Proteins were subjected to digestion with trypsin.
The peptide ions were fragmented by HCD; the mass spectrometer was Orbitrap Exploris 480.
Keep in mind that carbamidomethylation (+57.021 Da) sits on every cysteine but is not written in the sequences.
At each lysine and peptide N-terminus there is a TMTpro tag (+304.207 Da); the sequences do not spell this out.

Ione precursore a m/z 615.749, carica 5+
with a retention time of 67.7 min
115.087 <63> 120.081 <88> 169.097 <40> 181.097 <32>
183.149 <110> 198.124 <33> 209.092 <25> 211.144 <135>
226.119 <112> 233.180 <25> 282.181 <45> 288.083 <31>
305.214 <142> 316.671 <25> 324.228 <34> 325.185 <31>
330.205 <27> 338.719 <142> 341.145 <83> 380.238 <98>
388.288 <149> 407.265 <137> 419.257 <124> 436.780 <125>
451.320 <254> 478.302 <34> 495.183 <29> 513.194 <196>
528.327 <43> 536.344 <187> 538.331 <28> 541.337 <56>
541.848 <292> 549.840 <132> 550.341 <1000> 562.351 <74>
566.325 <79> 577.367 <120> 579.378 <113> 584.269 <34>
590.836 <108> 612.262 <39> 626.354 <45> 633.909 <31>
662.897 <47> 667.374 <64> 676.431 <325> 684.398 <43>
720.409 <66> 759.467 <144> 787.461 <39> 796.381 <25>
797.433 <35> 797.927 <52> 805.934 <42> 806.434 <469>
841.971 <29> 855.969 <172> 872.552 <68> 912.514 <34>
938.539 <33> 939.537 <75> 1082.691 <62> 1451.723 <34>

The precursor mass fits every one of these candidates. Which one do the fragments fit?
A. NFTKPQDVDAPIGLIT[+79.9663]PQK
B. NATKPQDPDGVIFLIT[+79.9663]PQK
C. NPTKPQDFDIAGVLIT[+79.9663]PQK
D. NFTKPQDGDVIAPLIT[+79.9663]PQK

Option D, NFTKPQDGDVIAPLIT[+79.9663]PQK.

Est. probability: 99%
Peak assignments:
120.081,imm. F
169.097,internal-AP
183.149,internal-PL-CO
198.124,internal-PQ-CO
211.144,internal-PL
226.119,internal-PQ
282.181,internal-IAP
288.083,internal-DGD
305.214,cleaved tag
324.228,internal-PLI
330.205,y3-NH3++
338.719,y3++
341.145,internal-PQD
380.238,y4-H3PO4++
419.257,b1+
436.780,y5-H3PO4++
451.320,y1+
513.194,internal-PQDGD
538.331,a2+
541.337,b4-H2O++
541.848,y7-H3PO4++
550.341,b4++
562.351,y2-NH3+
566.325,b2+
577.367,y8-H3PO4++
579.378,y2+
590.836,y7++
612.262,internal-PQDGDV
626.354,y8++
633.909,y9-H3PO4++
662.897,b6++
667.374,b3+
676.431,y3+
720.409,b7++
759.467,y4-H3PO4+
797.433,b9-H2O++
797.927,b9-NH3++
806.434,b9++
855.969,b10++
872.552,y5-H3PO4+
912.514,b11++
939.537,y15-H3PO4++
1082.691,y7-H3PO4+